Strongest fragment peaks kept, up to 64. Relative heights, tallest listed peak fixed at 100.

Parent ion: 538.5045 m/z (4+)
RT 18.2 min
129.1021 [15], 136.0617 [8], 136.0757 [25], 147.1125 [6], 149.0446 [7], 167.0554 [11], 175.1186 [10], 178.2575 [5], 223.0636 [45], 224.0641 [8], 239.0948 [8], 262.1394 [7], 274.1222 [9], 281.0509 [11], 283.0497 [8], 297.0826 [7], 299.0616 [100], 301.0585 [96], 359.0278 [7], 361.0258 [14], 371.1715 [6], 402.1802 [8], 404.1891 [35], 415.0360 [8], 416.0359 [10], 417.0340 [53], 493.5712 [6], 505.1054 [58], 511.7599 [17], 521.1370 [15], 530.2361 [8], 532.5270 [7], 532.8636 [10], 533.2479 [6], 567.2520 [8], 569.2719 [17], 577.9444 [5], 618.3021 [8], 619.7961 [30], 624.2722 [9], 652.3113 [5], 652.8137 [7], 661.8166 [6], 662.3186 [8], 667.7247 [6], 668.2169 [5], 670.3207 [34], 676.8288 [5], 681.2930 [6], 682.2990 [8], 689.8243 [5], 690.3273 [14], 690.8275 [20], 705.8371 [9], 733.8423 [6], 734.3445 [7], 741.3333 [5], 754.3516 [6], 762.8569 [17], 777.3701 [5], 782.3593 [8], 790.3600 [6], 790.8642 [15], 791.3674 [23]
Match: LC[+57.0215]QPQNATTDSSPPREHGR
ID confidence: 99%
Formula: C86H139N31O32S
Monoisotopic mass: 2149.9923 Da
Matched intensity: 17%
Protein's organism: Mus musculus
Order not shown by the fragments: L1-C2, P4-Q5, S11-G18
Annotated peaks:
175.1186 → y(1)
274.1222 → b(2)
402.1802 → b(3)
511.7599 → y(9)++
569.2719 → y(10)++
619.7961 → y(11)++
670.3207 → y(12)++
705.8371 → y(13)++
741.3333 → b(6)
754.3516 → y(14)-NH3++
762.8569 → y(14)++

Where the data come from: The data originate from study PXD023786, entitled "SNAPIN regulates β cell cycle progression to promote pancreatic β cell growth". Sample source (organism): Mus musculus. Recorded for this sample: strain: Min6; material: pancreatic beta cell line cells; treatment: anti-Flag pull-down; extract: Flag immunoprecipitation eluate. Cleavage enzyme: trypsin. Run on Orbitrap Fusion Lumos, fragmented with HCD.